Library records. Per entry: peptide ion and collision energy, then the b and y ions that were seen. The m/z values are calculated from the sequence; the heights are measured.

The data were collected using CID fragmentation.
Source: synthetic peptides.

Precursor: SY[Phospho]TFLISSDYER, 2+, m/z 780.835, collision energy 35
mz=331.069 int=4 <b2>
mz=432.117 int=5 <b3>
mz=467.225 int=3 <y3>
mz=579.185 int=5 <b4>
mz=582.252 int=4 <y4>
mz=669.284 int=11 <y5>
mz=692.269 int=12 <b5>
mz=737.319 int=2 <y11²⁺>
mz=756.316 int=100 <y6>
mz=805.353 int=20 <b6>
mz=869.400 int=36 <y7>
mz=892.385 int=4 <b7>
mz=982.484 int=13 <y8>
mz=1094.444 int=2 <b9>
mz=1129.552 int=7 <y9>
mz=1230.600 int=7 <y10>
mz=1386.550 int=2 <b11>

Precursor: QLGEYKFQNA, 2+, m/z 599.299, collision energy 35
mz=204.098 int=18 <y2>
mz=242.150 int=18 <b2>
mz=428.214 int=18 <b4>
mz=479.225 int=27 <y4>
mz=535.269 int=9 <y9²⁺>
mz=554.775 int=45 <b9²⁺>
mz=607.320 int=36 <y5>
mz=770.383 int=91 <y6>
mz=866.441 int=9 <b7>
mz=899.426 int=9 <y7>
mz=956.447 int=100 <y8>
mz=994.499 int=27 <b8>

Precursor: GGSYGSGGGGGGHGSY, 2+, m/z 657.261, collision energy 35
mz=202.082 int=2 <b3>
mz=269.113 int=2 <y2>
mz=326.135 int=3 <y3>
mz=365.146 int=6 <b4>
mz=422.167 int=8 <b5>
mz=446.681 int=5 <y11²⁺>
mz=463.194 int=5 <y4>
mz=475.192 int=6 <y12²⁺>
mz=494.697 int=1 <b13²⁺>
mz=509.199 int=13 <b6>
mz=520.215 int=9 <y5>
mz=523.208 int=2 <b14²⁺>
mz=556.723 int=43 <y13²⁺>
mz=566.221 int=33 <b7>
mz=577.237 int=13 <y6>
mz=600.239 int=24 <y14²⁺>
mz=623.242 int=3 <b8>
mz=628.750 int=4 <y15²⁺>
mz=634.258 int=20 <y7>
mz=680.263 int=2 <b9>
mz=691.279 int=28 <y8>
mz=737.285 int=3 <b10>
mz=748.301 int=48 <y9>
mz=794.306 int=1 <b11>
mz=805.322 int=79 <y10>
mz=851.328 int=1 <b12>
mz=892.354 int=70 <y11>
mz=949.376 int=100 <y12>
mz=988.387 int=10 <b13>
mz=1045.408 int=6 <b14>
mz=1112.439 int=5 <y13>
mz=1132.440 int=3 <b15>

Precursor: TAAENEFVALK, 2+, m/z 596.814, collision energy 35
mz=244.129 int=4 <b3>
mz=260.197 int=50 <y2>
mz=373.172 int=57 <b4>
mz=410.732 int=11 <y7²⁺>
mz=430.302 int=15 <y4>
mz=475.253 int=2 <y8²⁺>
mz=487.215 int=11 <b5>
mz=510.772 int=7 <y9²⁺>
mz=546.290 int=4 <y10²⁺>
mz=577.371 int=9 <y5>
mz=616.257 int=3 <b6>
mz=706.413 int=4 <y6>
mz=763.326 int=3 <b7>
mz=820.456 int=57 <y7>
mz=933.431 int=97 <b9>
mz=949.499 int=3 <y8>
mz=1046.515 int=100 <b10>

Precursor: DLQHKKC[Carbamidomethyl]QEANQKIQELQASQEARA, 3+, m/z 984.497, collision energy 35
mz=317.193 int=13 <y3>
mz=357.177 int=3 <b3>
mz=446.236 int=6 <y4>
mz=455.732 int=2 <b7²⁺>
mz=487.257 int=1 <y9²⁺>
mz=494.236 int=14 <b4>
mz=551.778 int=1 <y10²⁺>
mz=574.294 int=17 <y5>
mz=584.282 int=2 <b9²⁺>
mz=615.807 int=4 <y11²⁺>
mz=619.801 int=2 <b10²⁺>
mz=622.331 int=25 <b5>
mz=661.326 int=44 <y6>
mz=676.822 int=11 <b11²⁺>
mz=732.363 int=68 <y7>
mz=736.397 int=17 <y13²⁺>
mz=740.852 int=16 <b12²⁺>
mz=750.426 int=9 <b6>
mz=800.426 int=5 <y14²⁺>
mz=804.899 int=55 <b13²⁺>
mz=857.448 int=9 <y15²⁺>
mz=860.422 int=75 <y8>
mz=861.441 int=54 <b14²⁺>
mz=892.966 int=41 <y16²⁺>
mz=910.456 int=5 <b7>
mz=925.471 int=42 <b15²⁺>
mz=957.487 int=17 <y17²⁺>
mz=973.506 int=59 <y9>
mz=989.992 int=6 <b16²⁺>
mz=1021.517 int=4 <y18²⁺>
mz=1038.515 int=23 <b8>
mz=1046.534 int=45 <b17²⁺>
mz=1101.532 int=44 <y19²⁺>
mz=1102.549 int=70 <y10>
mz=1110.563 int=34 <b18²⁺>
mz=1146.082 int=45 <b19²⁺>
mz=1165.579 int=73 <y20²⁺>
mz=1167.557 int=25 <b9>
mz=1189.598 int=15 <b20²⁺>
mz=1229.627 int=33 <y21²⁺>
mz=1230.607 int=100 <y11>
mz=1238.595 int=13 <b10>
mz=1253.627 int=12 <b21²⁺>
mz=1298.156 int=23 <y22²⁺>
mz=1318.148 int=31 <b22²⁺>
mz=1343.691 int=75 <y12>
mz=1352.638 int=10 <b11>
mz=1353.667 int=19 <b23²⁺>
mz=1471.786 int=12 <y13>
mz=1480.696 int=8 <b12>
mz=1599.845 int=2 <y14>
mz=1713.888 int=3 <y15>

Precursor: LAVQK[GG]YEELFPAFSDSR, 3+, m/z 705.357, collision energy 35
mz=232.609 int=1 <y4²⁺>
mz=262.151 int=8 <y2>
mz=284.197 int=3 <b3>
mz=327.700 int=2 <b5²⁺>
mz=341.661 int=2 <y6²⁺>
mz=377.178 int=3 <y3>
mz=390.188 int=40 <y7²⁺>
mz=409.232 int=3 <b6²⁺>
mz=412.255 int=4 <b4>
mz=464.210 int=19 <y4>
mz=473.753 int=3 <b7²⁺>
mz=520.264 int=4 <y9²⁺>
mz=538.275 int=5 <b8²⁺>
mz=584.785 int=6 <y10²⁺>
mz=594.817 int=20 <b9²⁺>
mz=611.278 int=26 <y5>
mz=649.307 int=10 <y11²⁺>
mz=654.393 int=27 <b5>
mz=668.351 int=53 <b10²⁺>
mz=682.315 int=21 <y6>
mz=716.877 int=3 <b11²⁺>
mz=730.838 int=5 <y12²⁺>
mz=752.396 int=11 <b12²⁺>
mz=779.368 int=100 <y7>
mz=817.457 int=7 <b6>
mz=825.930 int=9 <b13²⁺>
mz=851.907 int=10 <y13²⁺>
mz=869.446 int=6 <b14²⁺>
mz=915.936 int=15 <y14²⁺>
mz=926.437 int=18 <y8>
mz=946.499 int=6 <b7>
mz=965.471 int=10 <y15²⁺>
mz=970.475 int=4 <b16²⁺>
mz=1000.989 int=5 <y16²⁺>
mz=1039.521 int=3 <y9>
mz=1075.542 int=3 <b8>
mz=1168.563 int=2 <y10>
mz=1188.626 int=5 <b9>
mz=1335.694 int=11 <b10>

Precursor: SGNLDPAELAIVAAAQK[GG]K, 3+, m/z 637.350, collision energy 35
mz=259.104 int=11 <b3>
mz=372.188 int=14 <b4>
mz=389.251 int=3 <y2>
mz=415.248 int=2 <y7²⁺>
mz=487.215 int=19 <b5>
mz=507.309 int=2 <y9²⁺>
mz=517.309 int=6 <y3>
mz=563.851 int=3 <y10²⁺>
mz=584.267 int=4 <b6>
mz=588.346 int=11 <y4>
mz=628.372 int=5 <y11²⁺>
mz=655.305 int=1 <b7>
mz=659.383 int=10 <y5>
mz=663.891 int=2 <y12²⁺>
mz=712.417 int=100 <y13²⁺>
mz=730.421 int=9 <y6>
mz=769.930 int=92 <y14²⁺>
mz=784.347 int=1 <b8>
mz=826.473 int=59 <y15²⁺>
mz=829.489 int=5 <y7>
mz=882.468 int=2 <b17²⁺>
mz=883.494 int=23 <y16²⁺>
mz=912.005 int=4 <y17²⁺>
mz=942.573 int=1 <y8>
mz=968.468 int=1 <b10>
mz=1013.610 int=1 <y9>
mz=1081.552 int=2 <b11>

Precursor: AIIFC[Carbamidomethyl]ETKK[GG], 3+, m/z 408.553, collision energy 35
mz=185.128 int=10 <b2>
mz=261.156 int=4 <y1>
mz=298.213 int=2 <b3>
mz=389.251 int=2 <y2>
mz=390.189 int=5 <y5²⁺>
mz=463.724 int=16 <y6²⁺>
mz=490.298 int=1 <y3>
mz=520.266 int=100 <y7²⁺>
mz=619.341 int=1 <y4>
mz=779.372 int=3 <y5>